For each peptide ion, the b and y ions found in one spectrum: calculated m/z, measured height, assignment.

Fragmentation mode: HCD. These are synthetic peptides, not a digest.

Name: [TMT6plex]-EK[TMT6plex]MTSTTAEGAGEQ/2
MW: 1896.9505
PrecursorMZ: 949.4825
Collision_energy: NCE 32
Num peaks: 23
147.08 34 y1
276.12 5 y2
333.14 8 y3
404.18 6 y4
461.20 14 y5
590.24 6 y6
619.35 33 b7^2
654.87 38 b8^2
661.28 6 y7
716.47 6 b2
719.39 82 b9^2
747.90 96 b10^2
783.42 95 b11^2
811.93 87 b12^2
847.51 6 b3
876.45 100 b13^2
1136.64 7 b6
1237.69 14 b7
1308.72 19 b8
1437.77 22 b9
1494.79 7 b10
1565.82 11 b11
1622.85 6 b12

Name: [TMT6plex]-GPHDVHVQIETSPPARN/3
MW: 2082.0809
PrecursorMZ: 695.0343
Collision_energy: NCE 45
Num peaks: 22
133.06 2 y1
261.16 13 b3^2
287.19 13 b1
318.67 51 b4^2
368.20 8 b5^2
384.24 6 b2
436.22 1 y8^2
436.73 19 b6^2
457.25 4 y4
486.27 6 b7^2
521.30 9 b3
550.30 5 b8^2
554.30 11 y5
636.33 100 b4
641.34 5 y6
735.40 33 b5
742.38 6 y7
871.43 6 y8
872.46 5 b6
984.51 3 y9
1112.57 2 y10
1211.64 1 y11

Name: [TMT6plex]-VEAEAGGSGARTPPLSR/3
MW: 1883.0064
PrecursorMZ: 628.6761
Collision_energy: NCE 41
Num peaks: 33
175.12 81 y1
236.65 2 y4^2
262.15 12 y2
285.17 10 y5^2
329.24 28 b1
375.24 3 y3
413.75 1 y7^2
449.27 1 y8^2
458.28 38 b2
472.29 23 y4
477.78 4 y9^2
521.29 2 y10^2
529.32 38 b3
549.80 2 y11^2
569.34 81 y5
578.32 5 y12^2
607.82 22 b11^2
613.83 29 y13^2
658.36 100 b4
670.39 28 y6
678.35 5 y14^2
706.87 2 b13^2
713.87 22 y15^2
729.40 21 b5
755.40 6 b14^2
778.39 23 y16^2
786.42 14 b6
811.94 8 b15^2
843.44 18 b7
855.45 16 b16^2
930.47 6 b8
987.49 8 b9
1058.53 6 b10